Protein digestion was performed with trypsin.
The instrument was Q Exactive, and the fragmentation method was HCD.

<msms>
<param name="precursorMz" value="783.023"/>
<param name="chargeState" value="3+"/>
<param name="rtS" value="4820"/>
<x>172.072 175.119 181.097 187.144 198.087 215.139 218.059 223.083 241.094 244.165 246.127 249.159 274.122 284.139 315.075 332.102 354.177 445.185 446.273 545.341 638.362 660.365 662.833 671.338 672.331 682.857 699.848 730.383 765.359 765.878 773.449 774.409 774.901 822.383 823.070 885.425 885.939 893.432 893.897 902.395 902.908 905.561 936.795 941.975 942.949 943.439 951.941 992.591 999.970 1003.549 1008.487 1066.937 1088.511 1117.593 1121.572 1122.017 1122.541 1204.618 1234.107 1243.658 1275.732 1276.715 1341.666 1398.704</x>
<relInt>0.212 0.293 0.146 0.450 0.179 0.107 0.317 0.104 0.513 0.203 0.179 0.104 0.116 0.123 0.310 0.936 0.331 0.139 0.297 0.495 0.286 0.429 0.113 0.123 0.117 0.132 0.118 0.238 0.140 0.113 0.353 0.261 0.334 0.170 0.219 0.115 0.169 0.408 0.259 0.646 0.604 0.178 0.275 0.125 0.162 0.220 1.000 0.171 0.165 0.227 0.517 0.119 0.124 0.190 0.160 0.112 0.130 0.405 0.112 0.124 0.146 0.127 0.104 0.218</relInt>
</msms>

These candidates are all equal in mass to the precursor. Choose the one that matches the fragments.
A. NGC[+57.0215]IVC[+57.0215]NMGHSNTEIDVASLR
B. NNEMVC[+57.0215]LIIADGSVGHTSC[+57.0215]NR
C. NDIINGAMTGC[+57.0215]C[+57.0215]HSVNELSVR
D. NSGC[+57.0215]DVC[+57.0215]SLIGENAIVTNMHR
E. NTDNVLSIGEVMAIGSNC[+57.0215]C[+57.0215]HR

NGC[+57.0215]IVC[+57.0215]NMGHSNTEIDVASLR, option A. b and y ion matches: 21 for A, 1 for B, 1 for C, 1 for D and 2 for E.

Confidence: confident, 99%
Explained peaks:
m/z 951.94: y17++
m/z 332.10: b3
m/z 902.40: y16++
m/z 1008.49: y18++
m/z 545.34: y5
m/z 660.37: y6
m/z 1204.62: y11
m/z 773.45: y7
m/z 218.06: int. GC[+57.0215]
m/z 315.08: b3-NH3
m/z 446.27: y4
m/z 175.12: y1
m/z 893.90: y16-NH3++
m/z 1003.55: y9
m/z 943.44: y17-NH3++
m/z 1398.70: y13
m/z 172.07: b2
m/z 1117.59: y10
m/z 246.13: int. C[+57.0215]I-CO
m/z 822.38: y15++
m/z 999.97: y18-NH3++
m/z 942.95: y17-H2O++
m/z 765.36: y14++
m/z 445.19: b4
m/z 1088.51: y19++
m/z 671.34: y12++
m/z 699.85: y13++
m/z 274.12: int. C[+57.0215]I
m/z 662.83: y12-NH3++
m/z 1341.67: y12